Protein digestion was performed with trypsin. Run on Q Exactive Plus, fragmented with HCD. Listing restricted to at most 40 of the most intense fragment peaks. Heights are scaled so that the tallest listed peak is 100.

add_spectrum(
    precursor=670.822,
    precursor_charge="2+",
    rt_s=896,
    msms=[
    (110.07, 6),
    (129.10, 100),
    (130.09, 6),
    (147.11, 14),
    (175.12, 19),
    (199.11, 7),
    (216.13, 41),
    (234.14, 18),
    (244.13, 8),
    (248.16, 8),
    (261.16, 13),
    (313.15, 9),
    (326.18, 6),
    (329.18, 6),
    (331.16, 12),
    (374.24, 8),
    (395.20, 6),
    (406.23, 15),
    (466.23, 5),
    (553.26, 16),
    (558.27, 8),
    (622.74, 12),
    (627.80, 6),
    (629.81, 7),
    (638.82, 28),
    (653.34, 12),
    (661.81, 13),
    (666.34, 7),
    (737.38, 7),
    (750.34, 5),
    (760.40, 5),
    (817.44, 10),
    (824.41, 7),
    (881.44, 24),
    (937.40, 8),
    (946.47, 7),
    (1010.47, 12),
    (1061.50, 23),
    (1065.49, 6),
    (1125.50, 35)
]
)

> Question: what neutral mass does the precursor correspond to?
In daltons, 1339.629, from (m/z − 1.00728) × 2.

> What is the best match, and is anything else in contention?
SKDEGSALSAM[+15.9949]TK
Certainty: near certain
Other possibilities: none found

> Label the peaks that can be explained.
129.10 -> y1-18; 216.13 -> b2; 1125.50 -> y11; 638.82 -> prec-64^2; 881.44 -> y9; 1061.50 -> y11-64; 553.26 -> y5; 147.11 -> y1; 661.81 -> prec-18^2; 331.16 -> b3; 1010.47 -> y10; 817.44 -> y9-64; 313.15 -> b3-18; 244.13 -> int KD; 248.16 -> y2; 737.38 -> y7; 824.41 -> y8; 666.34 -> y6; 199.11 -> b2-17; 395.20 -> y3; 329.18 -> int GSAL; 130.09 -> y1-17; 466.23 -> y4

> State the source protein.
SUMO-activating enzyme subunit (AXG93_3384s1190, A0A176WH66), residues 291 to 303.

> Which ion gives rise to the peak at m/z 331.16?
m/z 331.16 is labelled b3, which refers to the first 3 residues (SKD), charge 1+.